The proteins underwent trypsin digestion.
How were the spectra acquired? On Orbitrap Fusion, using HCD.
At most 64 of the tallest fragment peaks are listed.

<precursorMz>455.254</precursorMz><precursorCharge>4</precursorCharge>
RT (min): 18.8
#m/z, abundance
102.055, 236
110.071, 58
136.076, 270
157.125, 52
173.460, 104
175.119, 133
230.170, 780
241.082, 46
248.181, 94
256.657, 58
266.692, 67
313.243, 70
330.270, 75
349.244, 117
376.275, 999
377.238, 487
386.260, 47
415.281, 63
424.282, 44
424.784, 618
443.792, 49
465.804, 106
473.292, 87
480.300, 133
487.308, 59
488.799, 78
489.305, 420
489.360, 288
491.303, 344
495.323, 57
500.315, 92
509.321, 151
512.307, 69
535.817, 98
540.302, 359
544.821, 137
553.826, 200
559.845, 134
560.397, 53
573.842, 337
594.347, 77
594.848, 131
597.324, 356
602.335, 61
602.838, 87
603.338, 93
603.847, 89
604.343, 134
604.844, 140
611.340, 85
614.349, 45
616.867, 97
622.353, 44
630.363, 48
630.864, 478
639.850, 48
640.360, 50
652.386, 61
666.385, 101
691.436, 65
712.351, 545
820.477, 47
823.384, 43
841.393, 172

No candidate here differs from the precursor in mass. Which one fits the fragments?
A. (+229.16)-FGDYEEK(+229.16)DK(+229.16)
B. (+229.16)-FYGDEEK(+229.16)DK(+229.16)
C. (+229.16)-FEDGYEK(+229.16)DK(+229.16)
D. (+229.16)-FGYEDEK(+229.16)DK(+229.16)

It is B, (+229.16)-FYGDEEK(+229.16)DK(+229.16). The number of matched b and y ions is 8 for A, 12 for B, 6 for C and 8 for D.

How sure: 99%
Peak labels:
y1: 376.275
whole tag: 230.170
y3++: 424.784
b4: 712.351
b1: 377.238
y4++: 489.305
b2: 540.302
b3: 597.324
y2: 491.303
immonium Y: 136.076
immonium E: 102.055
y5++: 553.826
b5: 841.393
y5-H2O++: 544.821
y4-H2O++: 480.300
a1: 349.244
y6-H2O++ 2nd isotope: 603.338
y2-H2O: 473.292
y6-H2O++ isotope: 602.838
y6++: 611.340
a2: 512.307
y6-H2O++: 602.335
internal EK(+229.16): 487.308
y7++: 639.850
b5-H2O: 823.384